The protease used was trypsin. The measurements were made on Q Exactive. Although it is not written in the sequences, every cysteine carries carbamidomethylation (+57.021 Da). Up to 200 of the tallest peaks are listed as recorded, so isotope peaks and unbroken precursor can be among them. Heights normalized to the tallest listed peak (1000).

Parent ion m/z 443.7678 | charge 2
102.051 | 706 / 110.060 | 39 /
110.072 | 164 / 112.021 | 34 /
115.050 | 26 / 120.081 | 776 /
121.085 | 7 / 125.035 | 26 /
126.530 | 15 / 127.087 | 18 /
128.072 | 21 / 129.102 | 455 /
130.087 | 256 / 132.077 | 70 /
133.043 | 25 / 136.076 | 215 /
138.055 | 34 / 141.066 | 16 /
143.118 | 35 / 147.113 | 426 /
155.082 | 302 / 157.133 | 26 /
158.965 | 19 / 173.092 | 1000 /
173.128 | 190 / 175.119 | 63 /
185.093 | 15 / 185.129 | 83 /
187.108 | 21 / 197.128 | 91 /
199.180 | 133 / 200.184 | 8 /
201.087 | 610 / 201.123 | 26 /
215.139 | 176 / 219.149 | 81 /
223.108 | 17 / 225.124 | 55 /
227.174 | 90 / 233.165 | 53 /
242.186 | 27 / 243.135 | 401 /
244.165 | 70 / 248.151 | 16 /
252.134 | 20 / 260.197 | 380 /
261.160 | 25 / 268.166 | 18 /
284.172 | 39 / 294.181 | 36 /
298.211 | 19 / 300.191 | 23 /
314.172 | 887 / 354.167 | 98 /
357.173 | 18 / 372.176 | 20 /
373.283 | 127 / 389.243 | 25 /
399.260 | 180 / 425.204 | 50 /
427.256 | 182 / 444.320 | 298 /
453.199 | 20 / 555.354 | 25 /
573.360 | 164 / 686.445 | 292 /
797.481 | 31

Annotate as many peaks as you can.
129.102 y1-H2O
130.087 y1-NH3
147.113 y1
157.133 int. AL-CO
173.092 a2
185.129 int. AL
199.180 int. LI-CO
200.184 int. LI-CO 13C
201.087 b2
215.139 int. EL-CO
225.124 int. EL-H2O
227.174 int. LI
242.186 y2-H2O
243.135 int. EL
260.197 y2
298.211 int. ALI
314.172 b3
354.167 int. ELE-H2O
372.176 int. ELE
373.283 y3
425.204 b4-H2O
427.256 int. LEAL
555.354 y5-H2O
573.360 y5
686.445 y6
797.481 y7-H2O

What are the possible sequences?
AELEALIK 0.95

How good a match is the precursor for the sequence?
The theoretical m/z is 443.7658, which gives an error of +4.4 ppm.

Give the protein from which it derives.
Glycine reductase complex proprotein GrdE2 (grdE-2, S6A1E5, Treponema pedis), residues 19 to 26.